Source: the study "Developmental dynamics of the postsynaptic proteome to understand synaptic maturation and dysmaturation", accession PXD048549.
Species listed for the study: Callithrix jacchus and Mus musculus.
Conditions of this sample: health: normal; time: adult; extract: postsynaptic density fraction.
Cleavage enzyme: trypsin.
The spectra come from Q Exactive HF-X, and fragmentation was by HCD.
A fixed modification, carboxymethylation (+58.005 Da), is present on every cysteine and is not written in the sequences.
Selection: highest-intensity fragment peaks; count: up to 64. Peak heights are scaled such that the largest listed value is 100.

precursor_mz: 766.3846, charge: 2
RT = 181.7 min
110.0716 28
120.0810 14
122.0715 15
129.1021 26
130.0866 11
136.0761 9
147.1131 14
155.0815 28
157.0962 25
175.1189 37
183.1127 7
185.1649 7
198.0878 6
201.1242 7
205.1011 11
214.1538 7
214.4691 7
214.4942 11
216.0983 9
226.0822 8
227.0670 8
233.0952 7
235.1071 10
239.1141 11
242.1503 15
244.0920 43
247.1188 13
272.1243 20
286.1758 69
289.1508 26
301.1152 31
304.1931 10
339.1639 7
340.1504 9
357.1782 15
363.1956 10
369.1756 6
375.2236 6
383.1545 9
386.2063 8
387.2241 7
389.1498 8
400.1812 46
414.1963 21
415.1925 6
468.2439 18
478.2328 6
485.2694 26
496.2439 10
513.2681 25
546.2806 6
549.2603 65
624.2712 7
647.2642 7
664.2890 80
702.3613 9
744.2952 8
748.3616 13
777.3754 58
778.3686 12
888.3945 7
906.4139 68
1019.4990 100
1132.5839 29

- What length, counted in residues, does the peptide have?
  It has 14 residues.

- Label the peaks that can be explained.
  a2 129.1021
b2 157.0962
y1 175.1189
int(QI-CO) 214.1538
int(DQ-CO) 216.0983
int(QI) 242.1503
int(DQ) 244.0920
b3 272.1243
int(GDQ) 301.1152
int(DQI) 357.1782
y3 363.1956
b4-NH3 383.1545
b4 400.1812
int(GDQI) 414.1963
a5 485.2694
b5-NH3 496.2439
b5 513.2681
y5 549.2603
y6-NH3 647.2642
y6 664.2890
y7 777.3754
y8-H2O 888.3945
y8 906.4139
y9 1019.4990
y10 1132.5839

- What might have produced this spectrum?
  1. VGDQIIEIN(deam)GESTR | 0.99

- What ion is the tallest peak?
  The signal at m/z 1019.4990 is annotated y9: the last 9 residues (IEINGESTR), charge 1+.

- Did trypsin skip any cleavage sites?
  No missed cleavages.

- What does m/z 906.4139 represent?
  The peak at m/z 906.4139 belongs to y8, i.e. the last 8 residues (EINGESTR), charge 1+.